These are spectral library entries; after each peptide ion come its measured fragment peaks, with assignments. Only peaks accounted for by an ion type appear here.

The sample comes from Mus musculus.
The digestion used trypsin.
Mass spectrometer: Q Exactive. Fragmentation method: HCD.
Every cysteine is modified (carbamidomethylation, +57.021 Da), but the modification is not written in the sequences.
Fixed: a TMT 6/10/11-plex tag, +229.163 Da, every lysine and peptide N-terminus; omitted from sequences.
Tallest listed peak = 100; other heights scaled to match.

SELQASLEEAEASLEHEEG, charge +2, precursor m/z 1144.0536
picco 102.055 int. 5 (immonium E)
picco 110.072 int. 100 (immonium H)
picco 173.129 int. 8 (internal SL-CO)
picco 183.077 int. 9 (internal EA-H2O)
picco 201.087 int. 10 (internal EA)
picco 201.124 int. 6 (internal SL)
picco 230.170 int. 43 (intact tag)
picco 239.114 int. 15 (internal EH-CO)
picco 241.082 int. 13 (internal EE-H2O)
picco 243.134 int. 10 (internal EL)
picco 249.098 int. 59 (internal EH-H2O)
picco 259.092 int. 15 (internal EE)
picco 267.109 int. 70 (internal EH)
picco 289.207 int. 8 (a1+)
picco 317.202 int. 18 (b1+)
picco 330.130 int. 10 (internal EEA)
picco 372.176 int. 5 (internal LEE)
picco 378.141 int. 38 (internal EHE-H2O)
picco 380.192 int. 5 (internal LEH)
picco 396.151 int. 18 (internal EHE)
picco 418.250 int. 18 (a2+)
picco 446.245 int. 60 (b2+)
picco 531.335 int. 10 (a3+)
picco 559.329 int. 32 (b3+)
picco 659.393 int. 9 (a4+)
picco 687.388 int. 49 (b4+)
picco 758.425 int. 36 (b5+)
picco 817.460 int. 5 (a6+)
picco 827.446 int. 17 (b6-H2O+)
picco 845.457 int. 36 (b6+)
picco 940.530 int. 11 (b7-H2O+)
picco 958.539 int. 17 (b7+)
picco 1087.585 int. 15 (b8+)
picco 1216.624 int. 13 (b9+)
picco 1287.661 int. 8 (b10+)
picco 1416.700 int. 9 (b11+)
picco 1487.736 int. 5 (b12+)
picco 1488.740 int. 6 (b12+ iso1)
Match probability: 0.90

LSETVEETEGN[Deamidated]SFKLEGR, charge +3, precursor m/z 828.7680
picco 102.055 int. 7 (immonium E)
picco 112.087 int. 4 (immonium R-NH3)
picco 120.081 int. 3 (immonium F)
picco 158.093 int. 8 (y1-NH3+)
picco 175.119 int. 12 (y1+)
picco 213.087 int. 4 (internal ET-H2O)
picco 215.114 int. 6 (y2-NH3+)
picco 230.170 int. 56 (intact tag)
picco 231.098 int. 3 (internal ET)
picco 232.141 int. 41 (y2+)
picco 241.082 int. 3 (internal EE-H2O)
picco 259.092 int. 3 (internal EE)
picco 300.118 int. 3 (internal SET-H2O)
picco 315.260 int. 10 (a1+)
picco 318.130 int. 3 (internal SET)
picco 343.255 int. 16 (b1+)
picco 361.183 int. 3 (y3+)
picco 402.291 int. 2 (a2+)
picco 430.287 int. 10 (b2+)
picco 474.268 int. 4 (y4+)
picco 524.310 int. 4 (y7-H2O++)
picco 531.335 int. 5 (a3+)
picco 533.317 int. 100 (y7++)
picco 559.330 int. 17 (b3+)
picco 590.830 int. 5 (y8++)
picco 592.366 int. 8 (internal SFK)
picco 619.341 int. 10 (y9++)
picco 632.381 int. 4 (a4+)
picco 642.366 int. 8 (b4-H2O+)
picco 660.377 int. 24 (b4+)
picco 705.449 int. 4 (internal SFKL)
picco 731.451 int. 3 (a5+)
picco 741.436 int. 4 (b5-H2O+)
picco 759.445 int. 13 (b5+)
picco 822.769 int. 3 (precursor-H2O+++)
picco 888.488 int. 17 (b6+)
picco 1017.531 int. 11 (b7+)
picco 1065.626 int. 10 (y7+)
picco 1237.679 int. 3 (y9+)
picco 1247.624 int. 2 (b9+)
picco 1419.672 int. 10 (b11+)
Match probability: 0.99

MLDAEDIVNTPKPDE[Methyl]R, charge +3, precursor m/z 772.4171
picco 102.055 int. 3 (immonium E)
picco 112.087 int. 3 (immonium R-NH3)
picco 157.109 int. 3 (y1-H2O+)
picco 158.093 int. 5 (y1-NH3+)
picco 175.119 int. 25 (y1+)
picco 229.118 int. 4 (internal LD)
picco 230.170 int. 65 (intact tag)
picco 300.168 int. 8 (y2-H2O+)
picco 301.151 int. 7 (y2-NH3+)
picco 316.114 int. 4 (internal DAE)
picco 318.177 int. 100 (y2+)
picco 333.216 int. 8 (a1+)
picco 361.211 int. 18 (b1+)
picco 455.319 int. 6 (internal PK)
picco 474.296 int. 7 (b2+)
picco 492.788 int. 3 (y6++)
picco 530.256 int. 6 (y4+)
picco 589.322 int. 34 (b3+)
picco 660.360 int. 9 (b4+)
picco 667.398 int. 13 (internal PKPD)
picco 706.409 int. 4 (y10++)
picco 789.402 int. 7 (b5+)
picco 904.430 int. 50 (b6+)
picco 967.543 int. 3 (y6-NH3+)
picco 984.572 int. 9 (y6+)
picco 999.531 int. 3 (b14++)
picco 1000.037 int. 5 (b14++ iso1)
picco 1017.514 int. 8 (b7+)
picco 1116.582 int. 3 (b8+)
picco 1199.658 int. 5 (y8+)
Match probability: 0.90